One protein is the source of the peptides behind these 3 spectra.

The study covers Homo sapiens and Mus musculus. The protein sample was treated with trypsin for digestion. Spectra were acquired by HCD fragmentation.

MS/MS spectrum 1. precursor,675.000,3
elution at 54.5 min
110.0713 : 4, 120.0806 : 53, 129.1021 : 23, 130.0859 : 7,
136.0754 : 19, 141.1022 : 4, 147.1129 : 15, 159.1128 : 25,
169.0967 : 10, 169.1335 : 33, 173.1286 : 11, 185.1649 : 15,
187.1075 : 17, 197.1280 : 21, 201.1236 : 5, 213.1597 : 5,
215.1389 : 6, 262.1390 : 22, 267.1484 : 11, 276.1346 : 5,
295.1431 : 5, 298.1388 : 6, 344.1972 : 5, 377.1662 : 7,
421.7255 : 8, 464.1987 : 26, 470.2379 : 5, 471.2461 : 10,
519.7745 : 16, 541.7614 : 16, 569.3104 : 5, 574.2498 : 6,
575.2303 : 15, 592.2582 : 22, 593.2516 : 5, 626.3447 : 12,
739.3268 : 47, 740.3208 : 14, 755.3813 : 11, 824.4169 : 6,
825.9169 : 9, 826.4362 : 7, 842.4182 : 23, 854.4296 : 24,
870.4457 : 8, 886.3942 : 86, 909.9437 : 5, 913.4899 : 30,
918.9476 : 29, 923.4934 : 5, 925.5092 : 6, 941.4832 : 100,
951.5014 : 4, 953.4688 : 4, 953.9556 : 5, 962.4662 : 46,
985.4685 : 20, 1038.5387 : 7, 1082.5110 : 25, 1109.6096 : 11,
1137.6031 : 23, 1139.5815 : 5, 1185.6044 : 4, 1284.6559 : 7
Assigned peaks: 120.0806 is immonium F, 129.1021 is y1-H2O, 130.0859 is y1-NH3, 147.1129 is y1, 159.1128 is a2, 169.0967 is b2-H2O, 169.1335 is int PV-CO, 187.1075 is b2, 197.1280 is int PV, 262.1390 is y2, 267.1484 is int FF-CO, 276.1346 is int FQ, 295.1431 is int FF, 298.1388 is b3-H2O, 344.1972 is int PVF, 377.1662 is y3, 464.1987 is y4, 471.2461 is b9++, 519.7745 is b10++, 541.7614 is y9++, 569.3104 is b11++, 574.2498 is y5-H2O, 575.2303 is y5-NH3, 592.2582 is y5, 739.3268 is y6, 825.9169 is y14++, 854.4296 is y15++, 870.4457 is b8, 886.3942 is y7, 909.9437 is y16-H2O++, 913.4899 is a9, 918.9476 is y16++, 941.4832 is b9, 953.4688 is y17-H2O++, 953.9556 is y17-NH3++, 962.4662 is y17++, 985.4685 is y8, 1038.5387 is b10, 1082.5110 is y9, 1109.6096 is a11, 1137.6031 is b11
Likeliest peptide: VSEGPRPFAPVFFQSDDK - 99%

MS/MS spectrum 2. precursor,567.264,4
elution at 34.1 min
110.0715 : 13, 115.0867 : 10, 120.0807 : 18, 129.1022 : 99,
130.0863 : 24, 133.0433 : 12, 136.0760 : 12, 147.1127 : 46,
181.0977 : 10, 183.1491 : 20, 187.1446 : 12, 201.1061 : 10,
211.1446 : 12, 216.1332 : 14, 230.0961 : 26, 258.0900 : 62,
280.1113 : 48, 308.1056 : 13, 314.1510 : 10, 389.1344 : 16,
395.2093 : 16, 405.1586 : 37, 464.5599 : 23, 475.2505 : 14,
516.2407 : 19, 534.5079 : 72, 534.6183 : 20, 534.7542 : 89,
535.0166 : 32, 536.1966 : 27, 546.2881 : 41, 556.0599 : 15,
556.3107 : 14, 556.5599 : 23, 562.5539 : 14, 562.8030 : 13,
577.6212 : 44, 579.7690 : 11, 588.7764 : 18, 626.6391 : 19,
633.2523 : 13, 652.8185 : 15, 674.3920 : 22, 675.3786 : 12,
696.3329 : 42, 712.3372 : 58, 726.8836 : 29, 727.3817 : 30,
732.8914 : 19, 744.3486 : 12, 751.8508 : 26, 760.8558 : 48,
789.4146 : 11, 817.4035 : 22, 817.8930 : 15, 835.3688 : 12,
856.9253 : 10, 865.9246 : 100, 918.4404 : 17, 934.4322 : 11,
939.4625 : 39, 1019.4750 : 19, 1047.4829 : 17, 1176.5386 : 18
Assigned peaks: 120.0807 is immonium F, 129.1022 is y1-H2O, 130.0863 is y1-NH3, 133.0433 is immonium C(cam), 147.1127 is y1, 183.1491 is int PI-CO, 201.1061 is a2, 211.1446 is int PI, 216.1332 is int SK, 230.0961 is int PC[Carbamidomethyl]-CO, 258.0900 is int PC[Carbamidomethyl], 280.1113 is int C[Carbamidomethyl]F-CO, 308.1056 is int C[Carbamidomethyl]F, 389.1344 is b3, 395.2093 is y7++, 405.1586 is int PC[Carbamidomethyl]F, 464.5599 is y12+++, 475.2505 is y4, 534.5079 is y18++++, 534.7542 is y18++++ isotope, 536.1966 is b4, 546.2881 is y5, 577.6212 is y15+++, 579.7690 is y10-H2O++, 588.7764 is y10++, 626.6391 is y16+++, 633.2523 is b5, 652.8185 is y11++, 674.3920 is y6, 696.3329 is y12++, 712.3372 is y18+++, 751.8508 is y13-H2O++, 760.8558 is y13++, 789.4146 is y7, 817.4035 is y14++, 856.9253 is y15-H2O++, 865.9246 is y15++, 918.4404 is y8, 939.4625 is y16++, 1019.4750 is y17++, 1047.4829 is y9, 1176.5386 is y10
Likeliest peptide: MPC[Carbamidomethyl]FPIESKEEEDKAEQAK - 99%

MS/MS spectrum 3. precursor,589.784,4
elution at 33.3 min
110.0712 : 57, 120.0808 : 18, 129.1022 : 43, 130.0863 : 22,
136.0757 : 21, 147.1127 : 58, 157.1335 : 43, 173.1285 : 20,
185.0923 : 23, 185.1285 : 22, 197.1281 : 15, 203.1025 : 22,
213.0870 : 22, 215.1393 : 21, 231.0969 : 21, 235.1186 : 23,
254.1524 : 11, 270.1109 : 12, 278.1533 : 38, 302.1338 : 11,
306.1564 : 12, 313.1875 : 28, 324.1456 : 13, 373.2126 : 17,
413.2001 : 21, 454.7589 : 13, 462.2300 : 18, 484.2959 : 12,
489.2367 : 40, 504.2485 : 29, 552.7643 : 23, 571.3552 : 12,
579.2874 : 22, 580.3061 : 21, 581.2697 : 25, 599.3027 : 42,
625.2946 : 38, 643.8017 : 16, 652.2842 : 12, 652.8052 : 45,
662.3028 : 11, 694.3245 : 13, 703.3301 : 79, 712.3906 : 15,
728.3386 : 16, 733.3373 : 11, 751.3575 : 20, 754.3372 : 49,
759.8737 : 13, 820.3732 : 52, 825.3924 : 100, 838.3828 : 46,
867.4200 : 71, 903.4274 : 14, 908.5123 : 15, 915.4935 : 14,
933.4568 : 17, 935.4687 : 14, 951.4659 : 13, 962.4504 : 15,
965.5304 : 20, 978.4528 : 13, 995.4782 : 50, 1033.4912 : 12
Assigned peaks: 110.0712 is immonium H, 129.1022 is y1-H2O, 130.0863 is y1-NH3, 147.1127 is y1, 185.0923 is int SP, 197.1281 is int LT-H2O, 203.1025 is int TE-CO, 213.0870 is int TE-H2O, 215.1393 is int LT, 231.0969 is int TE, 235.1186 is int PH, 278.1533 is y2, 302.1338 is int TEA, 306.1564 is b3, 324.1456 is int HW, 413.2001 is y7++, 504.2485 is y4, 552.7643 is y10++, 643.8017 is y12-H2O++, 652.8052 is y12++, 662.3028 is b6-H2O, 694.3245 is y13-H2O++, 703.3301 is y13++, 728.3386 is y6, 733.3373 is b7-H2O, 751.3575 is b7, 759.8737 is y14++, 820.3732 is b8-H2O, 825.3924 is y7, 838.3828 is b8, 933.4568 is b9-H2O, 951.4659 is b9, 962.4504 is y8, 1033.4912 is y9
Likeliest peptide: APHWTSASLTEAAAHPHSPEMK - 99%

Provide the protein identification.
Microtubule-associated protein 2 (Map2, P20357, Mus musculus).